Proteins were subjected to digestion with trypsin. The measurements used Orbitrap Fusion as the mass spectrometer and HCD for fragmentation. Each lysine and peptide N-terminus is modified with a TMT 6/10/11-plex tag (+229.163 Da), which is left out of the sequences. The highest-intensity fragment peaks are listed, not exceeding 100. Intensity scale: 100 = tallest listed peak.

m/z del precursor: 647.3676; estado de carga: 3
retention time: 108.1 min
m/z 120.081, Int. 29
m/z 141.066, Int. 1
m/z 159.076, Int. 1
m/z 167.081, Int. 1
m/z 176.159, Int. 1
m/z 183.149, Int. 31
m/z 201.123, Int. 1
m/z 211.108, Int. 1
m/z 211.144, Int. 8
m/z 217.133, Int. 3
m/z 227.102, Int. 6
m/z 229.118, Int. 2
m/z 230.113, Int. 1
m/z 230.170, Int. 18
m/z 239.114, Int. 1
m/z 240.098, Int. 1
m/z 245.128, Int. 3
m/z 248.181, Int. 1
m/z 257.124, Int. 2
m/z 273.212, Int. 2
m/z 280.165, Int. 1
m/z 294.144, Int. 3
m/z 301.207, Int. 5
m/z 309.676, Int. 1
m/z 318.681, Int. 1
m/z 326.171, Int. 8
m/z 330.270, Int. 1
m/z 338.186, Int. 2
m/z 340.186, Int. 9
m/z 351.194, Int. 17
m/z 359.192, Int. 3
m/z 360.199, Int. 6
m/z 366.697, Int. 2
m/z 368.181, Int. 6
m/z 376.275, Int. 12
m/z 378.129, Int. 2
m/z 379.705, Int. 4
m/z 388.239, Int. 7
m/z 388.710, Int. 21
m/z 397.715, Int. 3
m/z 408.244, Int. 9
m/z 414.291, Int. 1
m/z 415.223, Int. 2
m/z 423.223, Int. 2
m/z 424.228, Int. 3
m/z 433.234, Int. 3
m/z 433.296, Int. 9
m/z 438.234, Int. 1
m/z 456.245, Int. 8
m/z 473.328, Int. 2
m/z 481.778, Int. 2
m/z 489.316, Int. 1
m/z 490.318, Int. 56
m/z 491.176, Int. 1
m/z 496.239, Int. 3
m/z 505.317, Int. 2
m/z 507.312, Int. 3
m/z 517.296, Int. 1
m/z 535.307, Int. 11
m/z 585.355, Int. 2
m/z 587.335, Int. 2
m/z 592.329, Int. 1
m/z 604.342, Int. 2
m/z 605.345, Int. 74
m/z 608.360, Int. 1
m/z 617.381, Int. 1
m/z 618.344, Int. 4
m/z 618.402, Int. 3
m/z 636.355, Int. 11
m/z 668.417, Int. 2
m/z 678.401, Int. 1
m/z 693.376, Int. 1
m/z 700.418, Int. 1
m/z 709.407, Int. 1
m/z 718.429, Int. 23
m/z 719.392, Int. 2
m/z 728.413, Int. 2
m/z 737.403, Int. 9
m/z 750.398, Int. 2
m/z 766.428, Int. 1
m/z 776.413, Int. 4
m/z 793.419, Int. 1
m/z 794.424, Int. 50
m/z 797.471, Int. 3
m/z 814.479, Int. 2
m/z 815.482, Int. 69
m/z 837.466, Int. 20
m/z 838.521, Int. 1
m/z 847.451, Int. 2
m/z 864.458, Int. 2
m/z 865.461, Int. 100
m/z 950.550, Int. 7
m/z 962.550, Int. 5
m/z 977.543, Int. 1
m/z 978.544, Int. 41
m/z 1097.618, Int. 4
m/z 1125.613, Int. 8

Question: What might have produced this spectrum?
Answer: ASFTTGALFPIDGGK
Assignment confidence: high, 99%

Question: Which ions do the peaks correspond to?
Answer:
Imm-F 120.081
internal-TG-H2O 141.066
internal-TG 159.076
internal-PI-CO 183.149
internal-ID-CO 201.123
internal-PI 211.144
internal-FP-CO 217.133
internal-ID 229.118
internal-TGA 230.113
whole tag 230.170
internal-FP 245.128
a1 273.212
b1 301.207
internal-PID 326.171
y1 376.275
b2 388.239
y6++ 408.244
y2 433.296
y7++ 481.778
y3 490.318
a3 507.312
b3-H2O 517.296
b3 535.307
y4-H2O 587.335
y4 605.345
a4 608.360
b4-H2O 618.344
b4 636.355
y5-H2O 700.418
a5 709.407
y5 718.429
b5-H2O 719.392
b5 737.403
a6 766.428
b6-H2O 776.413
b6 794.424
y6-H2O 797.471
y6 815.482
a7 837.466
b7-H2O 847.451
b7 865.461
a8 950.550
y7 962.550
b8 978.544
a9 1097.618
b9 1125.613

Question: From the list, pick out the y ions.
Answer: y1, y2, y3, y4, y5, y6 and y7.

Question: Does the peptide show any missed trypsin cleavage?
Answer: Missed cleavages: none.

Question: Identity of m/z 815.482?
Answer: m/z 815.482 is labelled y6, which refers to the last 6 residues (PIDGGK), charge 1+.

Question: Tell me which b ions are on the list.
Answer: b1, b2, b3, b4, b5, b6, b7, b8 and b9.